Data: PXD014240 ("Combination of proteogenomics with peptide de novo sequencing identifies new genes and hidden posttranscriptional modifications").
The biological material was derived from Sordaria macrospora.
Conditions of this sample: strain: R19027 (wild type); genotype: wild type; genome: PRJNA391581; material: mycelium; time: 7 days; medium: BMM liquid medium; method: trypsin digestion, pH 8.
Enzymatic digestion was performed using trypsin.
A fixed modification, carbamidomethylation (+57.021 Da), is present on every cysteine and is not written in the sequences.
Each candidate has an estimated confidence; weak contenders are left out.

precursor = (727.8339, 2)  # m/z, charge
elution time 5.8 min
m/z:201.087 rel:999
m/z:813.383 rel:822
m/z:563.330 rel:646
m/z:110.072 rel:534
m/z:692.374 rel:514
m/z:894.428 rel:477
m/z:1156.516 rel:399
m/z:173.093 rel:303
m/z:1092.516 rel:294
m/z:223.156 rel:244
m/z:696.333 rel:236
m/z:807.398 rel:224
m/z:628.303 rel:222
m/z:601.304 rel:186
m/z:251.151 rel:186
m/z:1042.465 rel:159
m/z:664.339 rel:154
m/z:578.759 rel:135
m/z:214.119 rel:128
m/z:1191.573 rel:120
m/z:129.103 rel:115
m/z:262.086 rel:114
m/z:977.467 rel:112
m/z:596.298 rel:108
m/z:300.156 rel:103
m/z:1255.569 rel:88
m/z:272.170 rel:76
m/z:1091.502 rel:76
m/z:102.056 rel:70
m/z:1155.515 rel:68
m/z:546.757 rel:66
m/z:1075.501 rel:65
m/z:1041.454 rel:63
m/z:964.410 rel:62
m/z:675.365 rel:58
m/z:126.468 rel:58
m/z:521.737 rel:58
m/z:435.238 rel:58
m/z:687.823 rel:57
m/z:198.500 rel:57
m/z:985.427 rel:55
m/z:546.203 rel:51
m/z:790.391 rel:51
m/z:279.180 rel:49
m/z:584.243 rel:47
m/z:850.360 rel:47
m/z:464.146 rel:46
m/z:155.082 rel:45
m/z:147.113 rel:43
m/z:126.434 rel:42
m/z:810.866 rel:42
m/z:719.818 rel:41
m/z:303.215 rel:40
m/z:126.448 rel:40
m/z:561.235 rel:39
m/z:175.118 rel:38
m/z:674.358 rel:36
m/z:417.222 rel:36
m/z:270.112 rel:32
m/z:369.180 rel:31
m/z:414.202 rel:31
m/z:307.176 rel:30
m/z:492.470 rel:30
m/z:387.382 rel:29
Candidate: AEVNM(+15.99)SDEPYRK
How sure: 99%
Lower-ranked matches: none
Mods: oxidation on M5 | Calculated monoisotopic mass: 1453.6507 Da | Precursor error: +1.7 ppm | Backbone bonds with an ion: 9 of 11 | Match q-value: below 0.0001 | Observed mass: 1453.653 Da | Order not shown by the fragments: A1-E2, P9-Y10
Fragment annotation:
m/z 201.087: b2
m/z 563.330: y4
m/z 692.374: y5
m/z 894.428: y7
m/z 173.093: a2
m/z 807.398: y6
m/z 129.103: y1-H2O
m/z 977.467: y8-CH4SO
m/z 300.156: b3
m/z 102.056: immonium E
m/z 1155.515: y9
m/z 464.146: int(NM(+15.99)SD)
m/z 147.113: y1
m/z 303.215: y2
m/z 561.235: b5
m/z 674.358: y5-H2O
m/z 417.222: int(PYR)
m/z 414.202: b4